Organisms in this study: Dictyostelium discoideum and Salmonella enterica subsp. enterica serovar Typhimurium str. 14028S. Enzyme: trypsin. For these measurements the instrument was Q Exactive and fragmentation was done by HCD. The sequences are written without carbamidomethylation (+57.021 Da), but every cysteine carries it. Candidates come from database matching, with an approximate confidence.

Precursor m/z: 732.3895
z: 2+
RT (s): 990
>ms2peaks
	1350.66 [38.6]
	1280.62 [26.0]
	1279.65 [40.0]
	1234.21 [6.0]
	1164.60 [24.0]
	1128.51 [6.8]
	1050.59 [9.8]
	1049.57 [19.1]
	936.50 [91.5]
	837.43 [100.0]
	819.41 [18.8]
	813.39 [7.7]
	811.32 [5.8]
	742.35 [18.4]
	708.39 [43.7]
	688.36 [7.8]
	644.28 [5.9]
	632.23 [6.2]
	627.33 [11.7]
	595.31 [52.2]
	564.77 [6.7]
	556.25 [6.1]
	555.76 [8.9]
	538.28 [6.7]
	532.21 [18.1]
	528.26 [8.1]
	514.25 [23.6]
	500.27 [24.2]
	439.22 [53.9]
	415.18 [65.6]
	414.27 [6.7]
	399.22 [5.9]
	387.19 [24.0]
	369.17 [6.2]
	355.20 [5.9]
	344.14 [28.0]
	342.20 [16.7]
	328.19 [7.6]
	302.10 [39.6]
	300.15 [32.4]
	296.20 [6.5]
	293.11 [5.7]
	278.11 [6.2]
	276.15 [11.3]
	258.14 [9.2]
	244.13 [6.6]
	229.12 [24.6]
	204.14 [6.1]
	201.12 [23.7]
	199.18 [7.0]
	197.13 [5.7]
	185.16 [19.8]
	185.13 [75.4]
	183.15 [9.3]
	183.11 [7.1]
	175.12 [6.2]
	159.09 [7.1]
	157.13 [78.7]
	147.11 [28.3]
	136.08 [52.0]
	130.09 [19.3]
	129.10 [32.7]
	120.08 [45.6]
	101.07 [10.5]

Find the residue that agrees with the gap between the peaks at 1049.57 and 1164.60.
The gap is 115.03, which matches aspartate (D), residue mass 115.03.

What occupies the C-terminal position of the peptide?
Lysine, K.

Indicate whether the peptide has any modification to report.
No modifications to list.

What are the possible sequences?
#1 IADDLVELGVYEK (90%)

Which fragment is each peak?
y(1)+ +K (147.11), y(2)+ +E (276.15), y(3)+ +Y (439.22), y(4)+ +V (538.28), y(5)+ +G (595.31), y(6)+ +L (708.39), y(7)+ +E (837.43), y(8)+ +V (936.50), y(9)+ +L (1049.57), y(10)+ +D (1164.60), y(11)+ +D (1279.65), y(12)+ +A (1350.66), b(2)+ +IA (185.13), b(3)+ +D (300.15), b(4)+ +D (415.18), b(5)+ +L (528.26), b(6)+ +V (627.33), y(1)-H2O+ (129.10), y(1)-NH3+ (130.09), y(2)-H2O+ (258.14), y(7)-H2O+ (819.41), a(2)+ (157.13), a(4)+ (387.19), a(5)+ (500.27), DL-CO internal (201.12), DL internal (229.12), YE internal (293.11), ADD internal (302.10), DLV internal (328.19), LVE internal (342.20), DDL internal (344.14), VELG internal (399.22), imm(Y) (136.08)

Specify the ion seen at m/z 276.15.
m/z 276.15 = y(2)+; the last 2 residues (EK), charge 1+.

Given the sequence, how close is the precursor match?
The mass error is +6.1 ppm, as the calculated m/z is 732.3850.